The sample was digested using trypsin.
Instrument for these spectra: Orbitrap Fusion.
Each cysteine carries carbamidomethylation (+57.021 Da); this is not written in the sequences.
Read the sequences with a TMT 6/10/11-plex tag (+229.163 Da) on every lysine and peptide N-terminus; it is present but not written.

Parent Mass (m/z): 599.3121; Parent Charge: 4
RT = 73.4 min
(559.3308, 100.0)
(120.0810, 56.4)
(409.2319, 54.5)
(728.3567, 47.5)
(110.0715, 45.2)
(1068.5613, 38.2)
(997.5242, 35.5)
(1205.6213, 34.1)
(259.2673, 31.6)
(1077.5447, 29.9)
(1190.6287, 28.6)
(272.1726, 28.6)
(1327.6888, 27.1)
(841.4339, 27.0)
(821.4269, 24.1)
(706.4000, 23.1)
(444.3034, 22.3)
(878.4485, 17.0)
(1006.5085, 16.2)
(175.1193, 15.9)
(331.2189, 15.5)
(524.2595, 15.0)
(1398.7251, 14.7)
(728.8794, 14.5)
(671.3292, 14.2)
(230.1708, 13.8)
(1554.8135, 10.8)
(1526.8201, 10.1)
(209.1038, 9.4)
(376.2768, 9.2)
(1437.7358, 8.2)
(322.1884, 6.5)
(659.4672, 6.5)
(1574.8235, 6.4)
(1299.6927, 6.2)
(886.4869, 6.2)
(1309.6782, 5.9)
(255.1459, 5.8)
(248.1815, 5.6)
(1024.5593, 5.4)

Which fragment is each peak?
175.1193 y1 +R; 272.1726 y2 +P; 409.2319 y3 +H; 524.2595 y4 +D; 671.3292 y5 +F; 728.3567 y6 +G; 841.4339 y7 +L; 997.5242 y9 +GV; 1068.5613 y10 +A; 1205.6213 y11 +H; 1574.8235 y15; 331.2189 b1 +T; 444.3034 b2 +I; 559.3308 b3 +D; 706.4000 b4 +F; 255.1459 y2-17; 1309.6782 b10-17; 1437.7358 b12-17; 209.1038 HA internal; 322.1884 ALH internal; 110.0715 immonium H; 120.0810 immonium F; 230.1708 tag ion

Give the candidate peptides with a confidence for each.
TIDFNGQALHAGVLGFDHPR
ID confidence: 0.90

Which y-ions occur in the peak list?
y1, y2, y3, y4, y5, y6, y7, y9, y10, y11 and y15.